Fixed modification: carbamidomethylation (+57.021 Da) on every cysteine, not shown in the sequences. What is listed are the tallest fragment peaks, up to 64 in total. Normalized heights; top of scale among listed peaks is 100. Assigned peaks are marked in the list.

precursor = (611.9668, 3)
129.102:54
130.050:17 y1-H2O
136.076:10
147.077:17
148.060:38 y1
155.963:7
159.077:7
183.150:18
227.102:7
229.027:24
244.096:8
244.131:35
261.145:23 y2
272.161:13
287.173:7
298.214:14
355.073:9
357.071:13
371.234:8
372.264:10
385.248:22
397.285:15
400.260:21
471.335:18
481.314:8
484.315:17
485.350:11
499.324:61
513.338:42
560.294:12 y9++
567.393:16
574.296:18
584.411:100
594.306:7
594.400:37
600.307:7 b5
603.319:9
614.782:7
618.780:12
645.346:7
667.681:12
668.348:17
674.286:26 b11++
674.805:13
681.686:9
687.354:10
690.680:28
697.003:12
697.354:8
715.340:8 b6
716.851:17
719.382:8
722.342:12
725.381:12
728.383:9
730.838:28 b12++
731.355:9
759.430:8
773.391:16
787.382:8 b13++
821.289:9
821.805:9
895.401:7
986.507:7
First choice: KVENEDM(ox)NKDQILLE
How sure: highly likely
Molecular formula: C76H128N20O30S | Calculated monoisotopic mass: 1832.8826 Da | Bond coverage: 6 of 14 | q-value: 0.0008 | From protein: Septin-2 (SEPTIN2, Q15019) | Protein positions: 310-324 | Organism: Homo sapiens | Observed mass: 1832.879 Da | Order not fixed by the main ion series: K1-E5, M7-Q11

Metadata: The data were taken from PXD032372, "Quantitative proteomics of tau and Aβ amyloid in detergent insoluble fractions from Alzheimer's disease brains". This one is from Homo sapiens. Sample conditions: material: frontal cortex; clinical group: Alzheimer's disease. For digestion, Lys-N was used. Acquisition: HCD on Orbitrap Eclipse.